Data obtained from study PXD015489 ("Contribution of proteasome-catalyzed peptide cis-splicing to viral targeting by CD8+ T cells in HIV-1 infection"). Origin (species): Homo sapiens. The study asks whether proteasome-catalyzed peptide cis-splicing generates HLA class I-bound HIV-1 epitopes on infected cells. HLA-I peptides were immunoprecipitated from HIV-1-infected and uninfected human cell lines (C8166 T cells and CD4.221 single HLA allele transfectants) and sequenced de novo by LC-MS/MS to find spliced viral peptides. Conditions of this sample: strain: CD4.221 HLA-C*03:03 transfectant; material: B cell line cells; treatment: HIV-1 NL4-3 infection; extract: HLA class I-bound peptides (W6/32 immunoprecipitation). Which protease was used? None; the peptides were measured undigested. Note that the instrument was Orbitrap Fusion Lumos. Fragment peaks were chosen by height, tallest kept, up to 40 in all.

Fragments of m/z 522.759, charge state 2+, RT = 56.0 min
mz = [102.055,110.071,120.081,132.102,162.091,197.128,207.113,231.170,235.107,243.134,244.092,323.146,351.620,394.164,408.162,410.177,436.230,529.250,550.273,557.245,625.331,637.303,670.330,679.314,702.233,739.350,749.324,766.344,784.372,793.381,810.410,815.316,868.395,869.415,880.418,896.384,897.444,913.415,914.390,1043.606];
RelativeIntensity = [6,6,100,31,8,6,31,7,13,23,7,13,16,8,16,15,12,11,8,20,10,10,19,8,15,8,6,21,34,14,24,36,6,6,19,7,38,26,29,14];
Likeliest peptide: FSNAHINEL (99%)
PTMs: none
Molecular formula: C46H69N13O15
Monoisotopic mass: 1043.5036 Da
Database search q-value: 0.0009
Protein: Transcription termination factor 4, mitochondrial (MTERF4, Q7Z6M4)
Residues: 104-112
Protein's organism: Homo sapiens
Peak identities: 132.102: y1 +L, 625.331: y5, 810.410: y7 +NA, 897.444: y8 +S, 235.107: b2 +FS, 557.245: b5 +NAH, 670.330: b6 +I, 784.372: b7 +N, 913.415: b8 +E, 243.134: y2-H2O, 793.381: y7-NH3, 880.418: y8-NH3, 896.384: b8-NH3, 207.113: a2, 529.250: a5, 244.092: internal NE, 323.146: internal NAH, 410.177: internal SNAH, 436.230: internal NAHI, 102.055: imm(E), 110.071: imm(H), 120.081: imm(F)